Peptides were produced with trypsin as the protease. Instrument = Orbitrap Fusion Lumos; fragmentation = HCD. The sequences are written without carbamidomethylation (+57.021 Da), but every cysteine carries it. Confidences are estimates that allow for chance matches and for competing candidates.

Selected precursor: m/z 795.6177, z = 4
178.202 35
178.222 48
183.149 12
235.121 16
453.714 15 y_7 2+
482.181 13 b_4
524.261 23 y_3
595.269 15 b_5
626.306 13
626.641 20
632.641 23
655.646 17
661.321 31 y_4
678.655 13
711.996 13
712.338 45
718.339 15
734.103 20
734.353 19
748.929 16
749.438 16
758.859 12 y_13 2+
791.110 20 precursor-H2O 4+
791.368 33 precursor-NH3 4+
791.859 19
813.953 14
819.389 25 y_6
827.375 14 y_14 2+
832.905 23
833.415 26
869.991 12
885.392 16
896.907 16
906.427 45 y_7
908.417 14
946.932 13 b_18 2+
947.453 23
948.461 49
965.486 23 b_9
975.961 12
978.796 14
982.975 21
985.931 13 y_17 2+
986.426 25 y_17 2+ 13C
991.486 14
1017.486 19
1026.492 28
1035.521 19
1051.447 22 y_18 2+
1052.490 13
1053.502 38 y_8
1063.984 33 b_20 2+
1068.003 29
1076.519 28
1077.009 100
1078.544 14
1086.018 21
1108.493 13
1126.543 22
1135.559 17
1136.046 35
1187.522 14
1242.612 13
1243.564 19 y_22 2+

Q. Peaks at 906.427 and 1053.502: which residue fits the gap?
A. The difference is 147.075, which corresponds to phenylalanine (F), residue mass 147.068.

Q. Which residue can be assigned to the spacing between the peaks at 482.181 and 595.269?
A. Observed 113.088, residue mass 113.084, matched to leucine or isoleucine (L/I).

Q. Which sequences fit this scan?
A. CSPHLVLSALMSDN(+0.98)HGATYAFSGTHYWR (good)